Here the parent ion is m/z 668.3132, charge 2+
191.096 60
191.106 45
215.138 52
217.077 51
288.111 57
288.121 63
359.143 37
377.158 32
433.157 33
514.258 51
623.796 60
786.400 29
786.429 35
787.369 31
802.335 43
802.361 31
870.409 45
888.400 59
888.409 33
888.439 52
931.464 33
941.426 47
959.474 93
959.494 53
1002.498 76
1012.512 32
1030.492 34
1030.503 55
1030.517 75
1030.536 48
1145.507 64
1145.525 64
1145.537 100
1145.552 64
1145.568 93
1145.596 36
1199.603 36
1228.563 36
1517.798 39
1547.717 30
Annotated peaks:
mz,ion
191.106,y2+
377.158,y4+
514.258,b4+
787.369,b6+
888.409,b7+
959.474,b8+
1030.492,b9+
1145.525,b10+
623.796,b11++
288.121,y3-H2O+
359.143,y4-H2O+
870.409,b7-H2O+
941.426,b8-H2O+
1012.512,b9-H2O+
1228.563,b11-H2O+
217.077,a2+
931.464,a8+
1002.498,a9+
First choice: EDLRSWTAADTA
Confidence in the match: 0.99
Other candidates: nothing close
Mods: none | Calculated monoisotopic mass: 1334.6103 Da | Precursor neutral mass: 1334.612 Da

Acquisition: Material from Homo sapiens was analysed. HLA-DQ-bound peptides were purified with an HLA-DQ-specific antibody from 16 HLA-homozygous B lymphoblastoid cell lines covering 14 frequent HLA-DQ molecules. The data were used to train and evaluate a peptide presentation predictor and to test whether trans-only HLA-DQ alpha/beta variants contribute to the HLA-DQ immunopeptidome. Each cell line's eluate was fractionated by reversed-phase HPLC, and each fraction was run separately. Sample details: run type: fraction series; strain: IHW09031; material: HLA-homozygous B lymphoblastoid cells; medium: RPMI with 15% fetal bovine serum and sodium pyruvate; extract: HLA-DQ-bound peptides (SPVL3 antibody affinity eluate); fraction: RP-HPLC fraction 19. These are peptides measured without any protease digest. Instrument = TripleTOF 5600.